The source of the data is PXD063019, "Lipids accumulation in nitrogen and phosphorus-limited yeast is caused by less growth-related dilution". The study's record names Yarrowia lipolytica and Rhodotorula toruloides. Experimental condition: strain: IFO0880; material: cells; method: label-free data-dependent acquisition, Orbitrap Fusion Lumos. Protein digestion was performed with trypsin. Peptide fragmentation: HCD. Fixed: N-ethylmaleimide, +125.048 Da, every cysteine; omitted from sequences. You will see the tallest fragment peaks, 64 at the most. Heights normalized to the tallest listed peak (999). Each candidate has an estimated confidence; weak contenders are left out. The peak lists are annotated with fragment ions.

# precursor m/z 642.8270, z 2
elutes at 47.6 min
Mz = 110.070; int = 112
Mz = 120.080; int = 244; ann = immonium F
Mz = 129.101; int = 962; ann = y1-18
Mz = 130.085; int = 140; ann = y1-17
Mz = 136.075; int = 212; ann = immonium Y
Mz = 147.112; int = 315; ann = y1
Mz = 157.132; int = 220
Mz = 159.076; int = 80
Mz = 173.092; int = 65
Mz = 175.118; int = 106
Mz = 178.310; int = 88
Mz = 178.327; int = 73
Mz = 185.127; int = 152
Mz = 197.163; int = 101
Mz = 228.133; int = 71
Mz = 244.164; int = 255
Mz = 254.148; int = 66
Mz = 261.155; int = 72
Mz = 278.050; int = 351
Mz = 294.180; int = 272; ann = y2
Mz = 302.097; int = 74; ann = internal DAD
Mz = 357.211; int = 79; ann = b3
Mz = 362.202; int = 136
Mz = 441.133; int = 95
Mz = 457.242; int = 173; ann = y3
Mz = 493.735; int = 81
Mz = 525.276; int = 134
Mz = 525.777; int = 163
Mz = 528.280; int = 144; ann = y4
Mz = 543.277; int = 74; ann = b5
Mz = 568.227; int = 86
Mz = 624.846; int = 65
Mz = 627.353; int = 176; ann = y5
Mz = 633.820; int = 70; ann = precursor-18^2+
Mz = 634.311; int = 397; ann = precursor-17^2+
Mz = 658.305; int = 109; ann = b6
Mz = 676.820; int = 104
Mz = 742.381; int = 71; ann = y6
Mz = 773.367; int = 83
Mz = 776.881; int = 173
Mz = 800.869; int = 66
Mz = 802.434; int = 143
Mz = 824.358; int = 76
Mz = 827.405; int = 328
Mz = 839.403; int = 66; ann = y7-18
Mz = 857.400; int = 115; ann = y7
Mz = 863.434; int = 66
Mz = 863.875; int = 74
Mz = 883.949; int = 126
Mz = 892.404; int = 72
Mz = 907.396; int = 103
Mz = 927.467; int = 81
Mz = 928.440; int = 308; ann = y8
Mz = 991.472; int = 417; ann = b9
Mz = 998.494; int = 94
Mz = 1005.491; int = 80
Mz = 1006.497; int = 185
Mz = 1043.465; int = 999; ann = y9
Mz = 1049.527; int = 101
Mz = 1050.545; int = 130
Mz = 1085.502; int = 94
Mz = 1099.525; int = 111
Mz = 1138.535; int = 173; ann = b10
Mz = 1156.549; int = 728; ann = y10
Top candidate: KLDADDVAYFK
Reliability: 99%
Formula: C59H89N13O19
Calculated mass: 1283.6398 Da
Precursor error: -0.2 ppm
Share of listed intensity explained: 57%
Bonds covered: 10 of 10
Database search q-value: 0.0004
Order not fixed by the main ion series: none